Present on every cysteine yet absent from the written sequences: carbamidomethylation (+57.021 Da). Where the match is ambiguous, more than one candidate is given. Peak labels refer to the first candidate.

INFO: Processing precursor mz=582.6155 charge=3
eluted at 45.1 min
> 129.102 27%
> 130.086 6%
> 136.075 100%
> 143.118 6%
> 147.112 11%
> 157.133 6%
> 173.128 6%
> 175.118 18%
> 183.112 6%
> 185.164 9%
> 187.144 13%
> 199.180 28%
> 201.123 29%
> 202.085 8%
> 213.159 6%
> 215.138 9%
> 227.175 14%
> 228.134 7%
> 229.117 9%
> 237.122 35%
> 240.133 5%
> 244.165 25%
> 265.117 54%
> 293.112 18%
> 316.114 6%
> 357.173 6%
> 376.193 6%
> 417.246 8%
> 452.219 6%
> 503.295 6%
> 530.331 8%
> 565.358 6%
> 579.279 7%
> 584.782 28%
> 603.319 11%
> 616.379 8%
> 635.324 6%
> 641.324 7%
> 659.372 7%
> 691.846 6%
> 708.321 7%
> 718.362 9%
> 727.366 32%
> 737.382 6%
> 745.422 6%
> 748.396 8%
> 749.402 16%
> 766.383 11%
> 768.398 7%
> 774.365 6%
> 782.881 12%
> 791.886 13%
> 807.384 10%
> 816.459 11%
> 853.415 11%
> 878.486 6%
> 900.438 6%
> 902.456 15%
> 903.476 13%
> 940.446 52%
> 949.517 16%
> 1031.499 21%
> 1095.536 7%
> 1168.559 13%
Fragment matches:
175.118 y1
417.246 y3
530.331 y4
659.372 y5
902.456 y7
1031.499 y8
1168.559 y9
584.782 y9^2
641.324 y10^2
691.846 y11^2
727.366 y12^2
791.886 y13^2
293.112 b2
718.362 y12-H2O^2
782.881 y13-H2O^2
265.117 a2
187.144 int(TL-CO)
199.180 int(LL-CO)
215.138 int(TL)
227.175 int(LL)
136.075 Y immonium
Top candidate: YEATLHENEELLER
Probability correct: 99%
Modified residues: none; Monoisotopic mass: 1744.8268 Da; Mass error: -1.2 ppm; Explained intensity: 48%; Backbone bonds with an ion: 11 of 13; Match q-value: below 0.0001

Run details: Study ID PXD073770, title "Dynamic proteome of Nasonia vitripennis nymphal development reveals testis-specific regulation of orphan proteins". Derived from Nasonia vitripennis. Cleaved with trypsin. Acquisition was done on Q Exactive HF.